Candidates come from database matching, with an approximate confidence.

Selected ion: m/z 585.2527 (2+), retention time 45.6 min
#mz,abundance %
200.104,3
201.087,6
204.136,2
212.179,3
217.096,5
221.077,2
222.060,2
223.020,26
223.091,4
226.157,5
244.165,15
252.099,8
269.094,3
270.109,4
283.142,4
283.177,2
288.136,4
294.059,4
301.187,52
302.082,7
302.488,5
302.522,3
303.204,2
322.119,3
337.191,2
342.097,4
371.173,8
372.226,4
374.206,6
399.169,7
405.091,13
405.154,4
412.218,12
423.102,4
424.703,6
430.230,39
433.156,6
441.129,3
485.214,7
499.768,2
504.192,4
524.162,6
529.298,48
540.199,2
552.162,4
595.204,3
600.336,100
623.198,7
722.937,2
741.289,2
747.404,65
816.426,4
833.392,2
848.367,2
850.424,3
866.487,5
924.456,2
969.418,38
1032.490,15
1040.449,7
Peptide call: EAC(cys)FAVEGPK [very likely]
Modifications: cysteinylation on C3 | Formula: C49H76N12O17S2 | Calculated monoisotopic mass: 1168.4893 Da | Matched intensity: 71% | Source protein: Albumin (ALB, P02769)
Fragment matches: b(2) 201.087; y(2)-H2O 226.157; y(2) 244.165; y(3)-H2O 283.177; internal AC(cys) 294.059; y(3) 301.187; y(7)(2+) 374.206; b(3)-H2O 405.091; y(4)-H2O 412.218; b(3) 423.102; y(4) 430.230; internal AC(cys)F 441.129; y(8)(2+) 485.214; y(5) 529.298; internal C(cys)FAV 540.199; b(4)-H2O 552.162; y(6) 600.336; b(5)-H2O 623.198; y(7) 747.404; y(8) 969.418; y(9) 1040.449

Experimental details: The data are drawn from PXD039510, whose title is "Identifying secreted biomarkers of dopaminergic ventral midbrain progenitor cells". The sample material stems from Homo sapiens. The sample: method: label-free LC-MS/MS, Q Exactive HF-X. The digestion used trypsin. For these spectra the fragmentation method was HCD.